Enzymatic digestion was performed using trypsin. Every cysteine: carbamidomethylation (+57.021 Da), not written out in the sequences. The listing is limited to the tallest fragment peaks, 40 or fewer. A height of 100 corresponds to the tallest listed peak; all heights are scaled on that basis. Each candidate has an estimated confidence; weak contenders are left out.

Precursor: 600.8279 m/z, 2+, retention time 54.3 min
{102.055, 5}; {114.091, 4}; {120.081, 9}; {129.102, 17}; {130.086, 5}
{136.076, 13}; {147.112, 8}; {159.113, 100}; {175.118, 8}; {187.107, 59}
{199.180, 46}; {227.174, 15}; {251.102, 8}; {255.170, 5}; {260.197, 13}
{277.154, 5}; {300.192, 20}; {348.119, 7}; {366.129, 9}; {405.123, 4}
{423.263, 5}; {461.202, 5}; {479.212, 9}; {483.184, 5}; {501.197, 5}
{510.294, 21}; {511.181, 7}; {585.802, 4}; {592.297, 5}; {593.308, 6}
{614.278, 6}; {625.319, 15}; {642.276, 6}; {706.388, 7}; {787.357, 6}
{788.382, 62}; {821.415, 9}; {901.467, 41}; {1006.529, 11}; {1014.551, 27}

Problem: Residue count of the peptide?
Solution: 10 residues in total.

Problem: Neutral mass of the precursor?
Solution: The calculation (m/z − 1.00728) × 2 returns 1199.641 Da.

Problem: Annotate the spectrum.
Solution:
* 159.113 = a2
* 788.382 = y6
* 187.107 = b2
* 199.180 = internal II-CO
* 901.467 = y7
* 1014.551 = y8
* 510.294 = y4
* 300.192 = b3
* 129.102 = y1-H2O
* 227.174 = internal II
* 625.319 = y5
* 260.197 = y2
* 136.076 = imm(Y)
* 366.129 = internal YDS
* 479.212 = internal IYDS
* 147.112 = y1
* 251.102 = internal SY
* 348.119 = internal YDS-H2O
* 277.154 = internal IY
* 130.086 = y1-NH3
* 423.263 = y3

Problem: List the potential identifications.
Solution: SVIIYDSYIK
Confidence: very high
Not ruled out: none found

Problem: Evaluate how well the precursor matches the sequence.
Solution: Expected m/z 600.8292; deviation -2.1 ppm.

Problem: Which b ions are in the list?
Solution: b2 and b3.

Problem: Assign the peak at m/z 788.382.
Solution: It is y6 at m/z 788.382: the last 6 residues (YDSYIK), charge 1+.